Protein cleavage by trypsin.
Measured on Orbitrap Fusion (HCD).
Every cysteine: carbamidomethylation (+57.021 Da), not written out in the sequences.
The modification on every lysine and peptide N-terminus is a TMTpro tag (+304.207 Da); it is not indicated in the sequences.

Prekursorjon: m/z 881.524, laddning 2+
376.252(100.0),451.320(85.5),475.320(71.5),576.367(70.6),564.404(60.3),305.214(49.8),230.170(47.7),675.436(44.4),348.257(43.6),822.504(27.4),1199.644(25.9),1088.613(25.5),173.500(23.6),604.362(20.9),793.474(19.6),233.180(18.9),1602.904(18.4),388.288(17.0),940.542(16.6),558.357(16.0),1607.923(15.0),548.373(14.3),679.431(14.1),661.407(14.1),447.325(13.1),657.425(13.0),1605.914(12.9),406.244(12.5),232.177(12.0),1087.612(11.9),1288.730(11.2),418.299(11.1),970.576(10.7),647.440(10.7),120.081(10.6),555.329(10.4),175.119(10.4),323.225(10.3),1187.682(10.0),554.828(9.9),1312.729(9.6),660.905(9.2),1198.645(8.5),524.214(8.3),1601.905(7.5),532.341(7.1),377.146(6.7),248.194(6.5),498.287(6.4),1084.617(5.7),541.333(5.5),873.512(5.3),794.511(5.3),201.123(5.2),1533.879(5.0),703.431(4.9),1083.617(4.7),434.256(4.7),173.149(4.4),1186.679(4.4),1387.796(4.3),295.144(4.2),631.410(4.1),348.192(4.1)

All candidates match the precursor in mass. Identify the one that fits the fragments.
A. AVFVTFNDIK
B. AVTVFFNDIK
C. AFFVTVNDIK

Pick B, AVTVFFNDIK. Counting the matched b and y ions gives 10 for A, 14 for B and 7 for C.

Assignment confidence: 0.99
Annotation:
120.081,immonium F
201.123,internal VT
295.144,internal FF
305.214,intact tag
348.192,internal TVF
348.257,a1
376.252,b1
377.146,internal FND
447.325,a2
451.320,y1
475.320,b2
524.214,internal FFND
548.373,a3
558.357,b3-18
564.404,y2
576.367,b3
647.440,a4
657.425,b4-18
675.436,b4
679.431,y3
793.474,y4
794.511,a5
822.504,b5
940.542,y5
1083.617,b7
1084.617,b7 M+1
1087.612,y6
1186.679,y7
1198.645,b8